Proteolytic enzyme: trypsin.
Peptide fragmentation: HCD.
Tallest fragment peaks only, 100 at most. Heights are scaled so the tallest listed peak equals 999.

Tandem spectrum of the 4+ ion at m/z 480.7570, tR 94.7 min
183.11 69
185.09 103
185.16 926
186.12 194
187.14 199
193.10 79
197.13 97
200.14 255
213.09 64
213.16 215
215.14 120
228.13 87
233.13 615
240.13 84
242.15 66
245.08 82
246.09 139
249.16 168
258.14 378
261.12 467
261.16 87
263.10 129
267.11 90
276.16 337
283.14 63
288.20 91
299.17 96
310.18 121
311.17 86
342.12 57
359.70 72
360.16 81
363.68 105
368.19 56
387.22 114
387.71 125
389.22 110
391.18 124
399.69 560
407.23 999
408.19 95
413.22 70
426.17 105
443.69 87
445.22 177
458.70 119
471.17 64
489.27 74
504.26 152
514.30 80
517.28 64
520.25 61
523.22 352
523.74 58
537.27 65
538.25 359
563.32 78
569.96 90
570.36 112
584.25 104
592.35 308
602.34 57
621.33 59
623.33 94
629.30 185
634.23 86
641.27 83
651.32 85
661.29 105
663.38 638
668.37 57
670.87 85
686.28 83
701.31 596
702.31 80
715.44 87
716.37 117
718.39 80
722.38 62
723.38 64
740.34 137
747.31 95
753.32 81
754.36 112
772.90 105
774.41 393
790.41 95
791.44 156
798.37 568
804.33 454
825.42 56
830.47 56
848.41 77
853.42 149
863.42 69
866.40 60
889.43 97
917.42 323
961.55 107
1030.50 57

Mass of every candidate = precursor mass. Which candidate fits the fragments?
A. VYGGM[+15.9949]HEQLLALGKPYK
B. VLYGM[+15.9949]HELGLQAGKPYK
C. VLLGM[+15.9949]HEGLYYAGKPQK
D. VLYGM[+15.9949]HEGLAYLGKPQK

B
b and y ions with a match: 3 for A, 11 for B, 4 for C and 5 for D.

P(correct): 99%
Explained peaks: y3 at 407.23, a2 at 185.16, y6 at 663.38, y7-NH3 at 774.41, y5 at 592.35, b2 at 213.16, y7 at 791.44, y7-NH3++ at 387.71, y2 at 310.18, y3-H2O at 389.22, y9 at 961.55, y14++ at 772.90, internal GLQ at 299.17, y15+++ at 569.96, y12++ at 670.87, internal GM[+15.9949]HE at 471.17, internal GM[+15.9949]H at 342.12, y11++ at 602.34